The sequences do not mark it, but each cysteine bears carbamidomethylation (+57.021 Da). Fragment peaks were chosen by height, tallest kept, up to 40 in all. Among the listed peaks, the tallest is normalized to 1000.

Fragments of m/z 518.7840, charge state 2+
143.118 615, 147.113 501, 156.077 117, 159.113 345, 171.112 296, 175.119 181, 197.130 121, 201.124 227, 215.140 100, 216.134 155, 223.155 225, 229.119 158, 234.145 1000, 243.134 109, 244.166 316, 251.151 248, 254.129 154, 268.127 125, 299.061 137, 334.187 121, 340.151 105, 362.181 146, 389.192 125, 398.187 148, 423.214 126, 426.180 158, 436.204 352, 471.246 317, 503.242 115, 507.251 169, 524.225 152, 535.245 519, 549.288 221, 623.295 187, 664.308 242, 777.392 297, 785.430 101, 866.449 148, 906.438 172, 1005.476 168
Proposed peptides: {"GLAEWHVPK": "probable, 90%"}
Modified residues: none | Molecular formula: C49H73N13O12 | Matched intensity: 28% | Bond coverage: 3 of 8 | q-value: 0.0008 | Order taken from the database: G1-L2, A3-V7
Labelled peaks:
143.118 → a2
147.113 → y1
171.112 → b2
244.166 → y2
334.187 → int HVP
423.214 → int WHV
524.225 → int AEWH
777.392 → y6-H2O
866.449 → y7
Likely co-fragmented peptide: HLM(+15.99)HLELDISDSK, 3+, precursor 518.59. Ions: y2 234.145, b2 251.151, b3 398.187, y4 436.204, b4 535.245, y5 549.288, y8 906.438, b8 1005.476

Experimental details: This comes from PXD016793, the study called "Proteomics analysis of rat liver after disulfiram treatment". organism=Rattus norvegicus. Conditions of this sample: strain: Sprague-Dawley; material: liver; treatment: none (standard diet alone); dose: 0 mg/kg body weight; medium: standard diet; time: 12 weeks. For digestion, trypsin was used. Precursors were fragmented using HCD; instrument: Q Exactive.